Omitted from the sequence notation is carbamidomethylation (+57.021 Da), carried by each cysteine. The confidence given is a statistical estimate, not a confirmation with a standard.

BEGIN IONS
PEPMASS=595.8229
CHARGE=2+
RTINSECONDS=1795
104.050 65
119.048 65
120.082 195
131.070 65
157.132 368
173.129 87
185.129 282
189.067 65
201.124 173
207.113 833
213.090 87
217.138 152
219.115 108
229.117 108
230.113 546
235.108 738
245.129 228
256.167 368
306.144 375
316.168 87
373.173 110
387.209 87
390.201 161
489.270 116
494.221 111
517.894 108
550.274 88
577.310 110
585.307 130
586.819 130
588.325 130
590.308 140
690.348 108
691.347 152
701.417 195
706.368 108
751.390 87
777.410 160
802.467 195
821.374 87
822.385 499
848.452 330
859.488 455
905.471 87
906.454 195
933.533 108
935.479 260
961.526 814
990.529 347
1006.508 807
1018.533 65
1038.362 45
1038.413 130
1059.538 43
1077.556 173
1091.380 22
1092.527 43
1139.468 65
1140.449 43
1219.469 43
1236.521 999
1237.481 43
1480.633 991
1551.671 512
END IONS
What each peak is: y3 +NEK 390.201; y4 +V 489.270; y5 +V 588.325; y6 +L 701.417; y7 +T 802.467; y8 +G 859.488; y9 +M 990.529; y10 +S 1077.556; b2 +LS 201.124; y3-NH3 373.173; y10-H2O 1059.538; b6-H2O 585.307; a2 173.129; p-H2O++ 586.819
Best candidate: LSMGTLVVNEK
Probability correct: 99%
PTMs: none; Elemental formula: C51H91N13O17S; Theoretical neutral mass: 1189.6377 Da; Precursor error: -5.4 ppm; Share of listed intensity explained: 17%; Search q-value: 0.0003; Source protein: Binding partner of like (CEY00_Acc13989, A0A2R6QQJ4); Taxon: Actinidia chinensis; Neutral mass: 1189.631 Da; Residues whose order the peaks leave open: N9-K11

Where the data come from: Organism(s): Actinidia chinensis. Sample details: material: extracellular vesicles from pollen; treatment: germinated pollen; medium: germination medium (10% sucrose, boric acid, calcium nitrate). Proteins were cut into peptides with trypsin. MS instrument: TripleTOF 6600.